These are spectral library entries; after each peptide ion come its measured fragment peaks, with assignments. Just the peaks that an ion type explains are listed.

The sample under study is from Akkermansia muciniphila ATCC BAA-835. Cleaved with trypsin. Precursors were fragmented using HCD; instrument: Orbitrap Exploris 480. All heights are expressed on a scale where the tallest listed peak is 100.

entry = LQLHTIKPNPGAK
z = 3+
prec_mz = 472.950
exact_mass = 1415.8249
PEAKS
(583.320 100) = y6 | (588.349 79) = y11^2 | (129.102 74) = y1-H2O
(531.806 71) = y10^2 | (372.224 62) = y4 | (242.150 57) = b2
(925.548 56) = y9 | (643.867 52) = y12-NH3^2 | (652.377 43) = y12^2
(251.150 42) = int. LH | (522.801 41) = y10-H2O^2 | (711.415 34) = y7
(579.342 30) = y11-H2O^2 | (824.499 29) = y8 | (110.071 28) = imm(H)
(643.373 26) = y12-H2O^2 | (292.164 23) = y6^2 | (225.123 20) = b2-NH3
(147.112 19) = y1 | (593.341 19) = b5 | (130.086 16) = y1-NH3
(575.330 13) = b5-H2O | (352.198 12) = int. LHT | (239.114 12) = int. HT
(212.103 11) = int. PN | (688.410 11) = b6-H2O | (706.420 10) = b6
(214.155 10) = a2 | (334.187 10) = int. LHT-H2O | (223.154 9) = int. LH-CO
(492.294 9) = b4 | (1062.609 9) = y10 | (486.270 9) = y5
(467.277 8) = precursor-NH3^3 | (356.208 7) = y7^2 | (354.872 7) = y10^3
(379.209 7) = int. QLH | (466.945 7) = precursor-H2O^3 | (226.119 7) = int. PGA
(218.149 6) = y2 | (275.172 6) = y3 | (907.533 6) = y9-H2O
(392.567 6) = y11^3
Confidence: firm